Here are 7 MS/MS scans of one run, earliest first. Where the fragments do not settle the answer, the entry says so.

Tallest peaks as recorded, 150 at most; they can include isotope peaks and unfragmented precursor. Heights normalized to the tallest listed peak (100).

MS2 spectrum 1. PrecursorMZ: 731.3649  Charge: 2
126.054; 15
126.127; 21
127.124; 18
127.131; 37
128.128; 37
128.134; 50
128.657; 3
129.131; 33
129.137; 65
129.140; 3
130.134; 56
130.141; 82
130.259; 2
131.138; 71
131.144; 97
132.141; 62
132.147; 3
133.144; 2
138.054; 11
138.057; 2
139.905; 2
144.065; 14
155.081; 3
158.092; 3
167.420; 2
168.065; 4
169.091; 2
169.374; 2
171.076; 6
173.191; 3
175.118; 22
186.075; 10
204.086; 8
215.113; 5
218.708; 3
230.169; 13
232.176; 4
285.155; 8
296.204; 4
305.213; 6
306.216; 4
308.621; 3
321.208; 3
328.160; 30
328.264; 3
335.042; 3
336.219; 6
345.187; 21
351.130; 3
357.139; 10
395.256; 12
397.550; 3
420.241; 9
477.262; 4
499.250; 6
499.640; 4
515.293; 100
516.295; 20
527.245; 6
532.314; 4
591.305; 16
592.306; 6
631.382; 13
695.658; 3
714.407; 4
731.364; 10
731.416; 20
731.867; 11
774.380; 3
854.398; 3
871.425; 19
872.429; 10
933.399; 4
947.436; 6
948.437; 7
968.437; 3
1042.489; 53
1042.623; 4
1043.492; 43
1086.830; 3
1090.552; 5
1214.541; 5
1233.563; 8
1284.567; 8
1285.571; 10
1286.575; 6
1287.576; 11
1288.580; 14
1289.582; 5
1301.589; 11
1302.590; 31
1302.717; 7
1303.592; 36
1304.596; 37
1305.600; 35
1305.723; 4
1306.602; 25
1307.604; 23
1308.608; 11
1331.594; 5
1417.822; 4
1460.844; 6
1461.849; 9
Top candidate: (tmtpro)-DGNPGSDGLP(ox)GR
Posterior probability: 0.75
Matched peaks:
mz,ion
515.293,y5
131.144,reporter
130.141,reporter
131.138,reporter
129.137,reporter
132.141,reporter
130.134,reporter
1042.489,y11
128.134,reporter
1043.492,y11 iso1
128.128,reporter
127.131,reporter
129.131,reporter
328.160,y3-NH3
175.118,y1
126.127,reporter
345.187,y3
516.295,y5 iso1
871.425,y9
127.124,reporter
591.305,b3
731.867,parent(2+) iso1
731.364,parent(2+)
357.139,internal-PGSD
872.429,y9 iso1
420.241,b1
305.213,whole tag
171.076,internal-P(ox)G
527.245,internal-PGSDGL
947.436,b7
592.306,b3 iso1
215.113,y2-NH3
477.262,b2
968.437,y10-NH3
158.092,y1-NH3
132.147,reporter
854.398,y9-NH3
774.380,y8
155.081,internal-PG
129.140,reporter
133.144,reporter

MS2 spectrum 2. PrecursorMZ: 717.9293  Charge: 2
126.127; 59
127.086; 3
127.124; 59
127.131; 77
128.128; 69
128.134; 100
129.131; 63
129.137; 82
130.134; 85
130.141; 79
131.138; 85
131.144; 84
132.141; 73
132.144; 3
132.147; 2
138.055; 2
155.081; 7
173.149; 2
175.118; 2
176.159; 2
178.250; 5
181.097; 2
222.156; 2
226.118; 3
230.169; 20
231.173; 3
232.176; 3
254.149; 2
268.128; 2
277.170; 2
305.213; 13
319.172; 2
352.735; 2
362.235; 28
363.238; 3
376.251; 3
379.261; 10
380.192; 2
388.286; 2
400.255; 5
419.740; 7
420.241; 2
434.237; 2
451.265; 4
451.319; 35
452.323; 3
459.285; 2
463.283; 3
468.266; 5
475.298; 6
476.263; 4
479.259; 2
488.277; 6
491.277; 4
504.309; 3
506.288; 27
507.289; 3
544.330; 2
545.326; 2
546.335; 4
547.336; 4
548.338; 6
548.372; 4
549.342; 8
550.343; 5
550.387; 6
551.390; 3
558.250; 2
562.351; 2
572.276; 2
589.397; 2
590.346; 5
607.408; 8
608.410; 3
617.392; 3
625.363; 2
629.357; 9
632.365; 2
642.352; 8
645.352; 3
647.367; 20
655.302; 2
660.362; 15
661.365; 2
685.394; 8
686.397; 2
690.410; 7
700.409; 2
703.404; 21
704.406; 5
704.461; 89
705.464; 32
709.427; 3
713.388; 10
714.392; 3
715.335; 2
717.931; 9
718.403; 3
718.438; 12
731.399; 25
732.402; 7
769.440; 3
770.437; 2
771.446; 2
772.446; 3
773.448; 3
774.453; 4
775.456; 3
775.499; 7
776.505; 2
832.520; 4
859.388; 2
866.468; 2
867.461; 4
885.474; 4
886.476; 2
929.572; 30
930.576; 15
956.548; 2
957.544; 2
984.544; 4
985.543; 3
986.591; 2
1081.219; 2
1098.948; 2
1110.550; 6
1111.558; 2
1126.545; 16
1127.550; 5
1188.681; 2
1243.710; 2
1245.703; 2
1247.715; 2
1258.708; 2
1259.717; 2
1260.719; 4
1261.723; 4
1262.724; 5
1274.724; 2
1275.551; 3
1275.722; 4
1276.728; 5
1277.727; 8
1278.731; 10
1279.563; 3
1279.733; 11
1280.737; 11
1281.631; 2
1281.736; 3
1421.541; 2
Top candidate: no confident match

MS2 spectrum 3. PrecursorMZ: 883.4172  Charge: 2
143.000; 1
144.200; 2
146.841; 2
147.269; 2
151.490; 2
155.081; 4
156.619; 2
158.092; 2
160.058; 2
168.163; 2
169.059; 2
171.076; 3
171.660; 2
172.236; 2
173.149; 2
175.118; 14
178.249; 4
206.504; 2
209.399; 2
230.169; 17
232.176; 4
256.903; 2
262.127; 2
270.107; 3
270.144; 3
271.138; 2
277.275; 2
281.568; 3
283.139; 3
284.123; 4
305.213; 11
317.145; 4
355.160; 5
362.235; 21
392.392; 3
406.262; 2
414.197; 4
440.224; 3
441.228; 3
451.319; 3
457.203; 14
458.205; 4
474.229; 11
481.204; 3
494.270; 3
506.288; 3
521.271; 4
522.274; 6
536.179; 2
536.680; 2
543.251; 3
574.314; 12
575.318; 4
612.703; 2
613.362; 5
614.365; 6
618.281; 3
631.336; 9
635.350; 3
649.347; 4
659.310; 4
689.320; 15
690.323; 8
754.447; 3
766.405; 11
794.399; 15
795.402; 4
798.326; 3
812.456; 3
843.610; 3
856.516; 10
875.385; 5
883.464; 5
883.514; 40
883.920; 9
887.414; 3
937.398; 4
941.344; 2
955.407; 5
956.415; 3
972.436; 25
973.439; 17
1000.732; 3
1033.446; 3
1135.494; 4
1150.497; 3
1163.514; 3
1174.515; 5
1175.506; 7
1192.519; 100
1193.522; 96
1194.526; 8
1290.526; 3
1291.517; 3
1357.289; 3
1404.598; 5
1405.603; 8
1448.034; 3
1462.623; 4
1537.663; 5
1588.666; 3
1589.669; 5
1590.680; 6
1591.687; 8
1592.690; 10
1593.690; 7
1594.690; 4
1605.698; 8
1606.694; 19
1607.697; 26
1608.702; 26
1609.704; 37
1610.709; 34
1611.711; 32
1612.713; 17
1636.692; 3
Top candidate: (tmtpro)-GPDGYPGEAGSP(ox)GER
Posterior probability: 0.70
Matched peaks:
mz,ion
1192.519,y12
1193.522,y12 iso1
972.436,y10
362.235,b1
973.439,y10 iso1
689.320,y7
794.399,b5
175.118,y1
457.203,y4-NH3
574.314,b3
474.229,y4
305.213,whole tag
766.405,a5
631.336,b4
690.323,y7 iso1
1405.603,y14 iso1
1194.526,y12 iso2
1404.598,y14
1174.515,y12-H2O
955.407,y10-NH3
875.385,y9
355.160,internal-PGEA
795.402,b5 iso1
1135.494,y11
458.205,y4-NH3 iso1
575.318,b3 iso1
155.081,internal-PG
284.123,internal-PGE
956.415,y10-NH3 iso1
1290.526,y13-NH3
543.251,y5-H2O
171.076,internal-P(ox)G
618.281,y6
270.107,internal-PDG
158.092,y1-NH3

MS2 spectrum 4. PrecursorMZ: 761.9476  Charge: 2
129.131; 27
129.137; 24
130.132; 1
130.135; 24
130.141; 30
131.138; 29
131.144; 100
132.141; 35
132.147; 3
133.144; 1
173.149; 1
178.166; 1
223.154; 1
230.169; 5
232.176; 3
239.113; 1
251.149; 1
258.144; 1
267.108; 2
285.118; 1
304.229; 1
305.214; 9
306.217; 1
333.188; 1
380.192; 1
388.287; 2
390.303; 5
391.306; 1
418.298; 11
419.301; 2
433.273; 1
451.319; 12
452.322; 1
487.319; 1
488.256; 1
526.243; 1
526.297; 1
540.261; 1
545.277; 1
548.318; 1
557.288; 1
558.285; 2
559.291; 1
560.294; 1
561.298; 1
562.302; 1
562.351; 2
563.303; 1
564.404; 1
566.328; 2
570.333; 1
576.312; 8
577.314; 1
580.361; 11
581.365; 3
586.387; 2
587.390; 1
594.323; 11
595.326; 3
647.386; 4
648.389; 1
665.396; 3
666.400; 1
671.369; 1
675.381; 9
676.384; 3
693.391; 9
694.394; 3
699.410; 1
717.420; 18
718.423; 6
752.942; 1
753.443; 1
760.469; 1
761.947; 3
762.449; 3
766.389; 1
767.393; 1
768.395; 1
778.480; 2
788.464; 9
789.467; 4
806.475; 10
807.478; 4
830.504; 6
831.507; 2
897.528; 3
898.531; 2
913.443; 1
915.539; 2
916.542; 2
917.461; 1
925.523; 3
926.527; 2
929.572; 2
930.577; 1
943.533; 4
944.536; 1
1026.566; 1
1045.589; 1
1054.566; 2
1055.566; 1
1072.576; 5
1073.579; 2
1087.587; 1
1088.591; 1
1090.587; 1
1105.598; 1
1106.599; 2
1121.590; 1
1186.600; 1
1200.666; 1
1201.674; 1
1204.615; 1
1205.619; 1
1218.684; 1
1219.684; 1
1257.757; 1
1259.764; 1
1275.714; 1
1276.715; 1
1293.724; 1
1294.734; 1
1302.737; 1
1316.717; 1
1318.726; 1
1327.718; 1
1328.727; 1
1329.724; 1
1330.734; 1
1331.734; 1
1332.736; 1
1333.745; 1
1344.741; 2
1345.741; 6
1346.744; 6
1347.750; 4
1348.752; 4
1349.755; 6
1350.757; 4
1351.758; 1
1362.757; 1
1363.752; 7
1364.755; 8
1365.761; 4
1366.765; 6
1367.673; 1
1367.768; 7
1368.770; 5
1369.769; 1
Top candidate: not identified

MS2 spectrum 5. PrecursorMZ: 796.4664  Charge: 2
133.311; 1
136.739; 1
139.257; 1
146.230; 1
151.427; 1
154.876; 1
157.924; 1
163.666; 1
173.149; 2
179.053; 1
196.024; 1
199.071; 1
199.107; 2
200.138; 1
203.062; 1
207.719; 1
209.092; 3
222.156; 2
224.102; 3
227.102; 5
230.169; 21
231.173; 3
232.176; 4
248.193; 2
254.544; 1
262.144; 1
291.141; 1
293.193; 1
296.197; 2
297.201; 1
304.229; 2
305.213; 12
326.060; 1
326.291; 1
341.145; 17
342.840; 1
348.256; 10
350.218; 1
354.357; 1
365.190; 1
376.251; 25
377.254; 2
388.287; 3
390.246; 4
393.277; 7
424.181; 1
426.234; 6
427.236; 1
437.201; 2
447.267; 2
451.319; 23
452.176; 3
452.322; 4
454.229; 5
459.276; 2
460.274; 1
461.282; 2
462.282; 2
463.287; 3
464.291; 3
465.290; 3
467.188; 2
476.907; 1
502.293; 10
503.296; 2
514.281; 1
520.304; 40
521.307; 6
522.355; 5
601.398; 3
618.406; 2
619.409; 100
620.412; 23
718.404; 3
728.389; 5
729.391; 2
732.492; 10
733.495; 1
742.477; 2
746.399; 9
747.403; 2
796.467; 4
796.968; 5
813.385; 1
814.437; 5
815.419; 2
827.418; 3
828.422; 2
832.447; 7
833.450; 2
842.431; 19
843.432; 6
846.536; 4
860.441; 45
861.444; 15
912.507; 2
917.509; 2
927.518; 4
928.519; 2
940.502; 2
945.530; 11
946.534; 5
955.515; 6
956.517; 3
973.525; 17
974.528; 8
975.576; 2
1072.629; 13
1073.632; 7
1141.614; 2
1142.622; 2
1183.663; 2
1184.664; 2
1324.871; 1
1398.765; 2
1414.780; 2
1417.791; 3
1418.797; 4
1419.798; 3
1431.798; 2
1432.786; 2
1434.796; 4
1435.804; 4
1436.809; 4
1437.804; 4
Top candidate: unknown

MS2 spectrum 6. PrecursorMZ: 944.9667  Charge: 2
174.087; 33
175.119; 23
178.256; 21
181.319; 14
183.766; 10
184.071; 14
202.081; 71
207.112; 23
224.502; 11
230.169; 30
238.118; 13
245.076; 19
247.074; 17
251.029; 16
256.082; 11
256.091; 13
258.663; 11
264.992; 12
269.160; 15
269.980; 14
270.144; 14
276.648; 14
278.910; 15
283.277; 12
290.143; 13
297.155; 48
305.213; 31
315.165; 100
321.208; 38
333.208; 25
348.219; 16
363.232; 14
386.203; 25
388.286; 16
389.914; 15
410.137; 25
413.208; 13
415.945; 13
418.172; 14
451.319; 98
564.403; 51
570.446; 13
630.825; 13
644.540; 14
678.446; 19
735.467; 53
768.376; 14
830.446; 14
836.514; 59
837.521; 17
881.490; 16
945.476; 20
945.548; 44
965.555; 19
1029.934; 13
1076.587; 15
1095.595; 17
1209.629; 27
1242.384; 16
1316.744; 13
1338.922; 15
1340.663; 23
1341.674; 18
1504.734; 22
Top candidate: NSIAYMDEETGNLK(tmtpro)
Posterior probability: 0.99
Bond coverage: 11 of 13
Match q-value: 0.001
Matched peaks:
mz,ion
315.165,b3
451.319,y1
202.081,b2
836.514,y5
735.467,y4
564.403,y2
297.155,b3-H2O
174.087,a2
305.213,whole tag
1209.629,y8
410.137,internal-YMD
386.203,b4
1340.663,y9
678.446,y3
245.076,internal-DE
965.555,y6
1341.674,y9 iso1
837.521,y5 iso1
247.074,internal-MD
1076.587,y7-H2O
184.071,b2-H2O

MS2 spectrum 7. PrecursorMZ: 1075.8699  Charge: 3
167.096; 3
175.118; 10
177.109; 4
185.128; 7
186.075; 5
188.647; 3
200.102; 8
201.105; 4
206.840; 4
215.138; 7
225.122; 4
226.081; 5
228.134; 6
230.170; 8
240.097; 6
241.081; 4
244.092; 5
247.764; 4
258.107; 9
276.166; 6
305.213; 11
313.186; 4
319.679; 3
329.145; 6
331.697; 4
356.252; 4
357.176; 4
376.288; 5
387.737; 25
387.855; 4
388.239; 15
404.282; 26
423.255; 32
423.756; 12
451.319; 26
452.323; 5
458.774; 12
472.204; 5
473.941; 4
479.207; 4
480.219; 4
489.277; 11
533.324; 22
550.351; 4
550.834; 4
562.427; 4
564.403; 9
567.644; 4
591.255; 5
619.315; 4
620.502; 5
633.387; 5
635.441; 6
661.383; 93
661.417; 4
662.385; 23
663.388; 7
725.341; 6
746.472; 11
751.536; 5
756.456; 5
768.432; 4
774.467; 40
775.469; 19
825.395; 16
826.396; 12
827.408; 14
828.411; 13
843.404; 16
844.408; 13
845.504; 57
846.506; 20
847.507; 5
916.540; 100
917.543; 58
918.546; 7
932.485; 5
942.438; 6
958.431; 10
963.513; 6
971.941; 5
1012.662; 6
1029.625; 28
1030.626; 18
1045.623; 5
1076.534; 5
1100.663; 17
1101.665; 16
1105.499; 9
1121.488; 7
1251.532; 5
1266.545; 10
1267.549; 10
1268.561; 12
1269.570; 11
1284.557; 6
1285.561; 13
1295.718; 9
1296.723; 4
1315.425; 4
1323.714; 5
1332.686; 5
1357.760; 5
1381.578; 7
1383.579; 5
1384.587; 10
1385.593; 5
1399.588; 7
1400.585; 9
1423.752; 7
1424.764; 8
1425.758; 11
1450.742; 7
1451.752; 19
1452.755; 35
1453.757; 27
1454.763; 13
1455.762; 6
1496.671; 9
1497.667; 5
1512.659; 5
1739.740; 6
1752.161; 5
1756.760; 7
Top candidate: (tmtpro)-VEQIAAIAQELNELDYYDSH(ox)NVNTR
Posterior probability: 0.30
Matched peaks:
mz,ion
916.540,b6
661.383,b3
917.543,b6 iso1
845.504,b5
774.467,b4
1029.625,b7
404.282,b1
662.385,b3 iso1
533.324,b2
846.506,b5 iso1
775.469,b4 iso1
1030.626,b7 iso1
1100.663,b8
825.395,y7-H2O
843.404,y7
1101.665,b8 iso1
844.408,y7 iso1
1268.561,y10-H2O iso2
826.396,y7-H2O iso1
746.472,a4
305.213,whole tag
489.277,y4
1269.570,y10-H2O iso3
175.118,y1
1266.545,y10-H2O
958.431,y8
1267.549,y10-H2O iso1
258.107,internal-EQ
1400.585,y11 iso1
200.102,internal-AQ
918.546,b6 iso2
1121.488,y9
1399.588,y11
185.128,internal-IA
663.388,b3 iso2
1381.578,y11-H2O
276.166,y2
329.145,internal-AQE
240.097,internal-EQ-H2O
1284.557,y10
228.134,internal-LN
633.387,a3
1357.760,b10
244.092,internal-NE
376.288,a1
226.081,internal-NE-H2O
472.204,internal-NELD
756.456,b4-H2O
847.507,b5 iso2
1512.659,y12
357.176,internal-ELN
313.186,internal-QIA

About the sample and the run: organism=Homo sapiens. Conditioned medium (secretome) of IMR-90 fibroblasts; trypsin digestion, TMT labelling, pooling and fractionation; LC-MS/MS on an Orbitrap Fusion Lumos. Sample conditions: strain: IMR-90; material: lung fibroblast culture supernatant (secretome); method: TMT multiplexed, Orbitrap Fusion Lumos; extract: tryptic peptides. Digested with trypsin.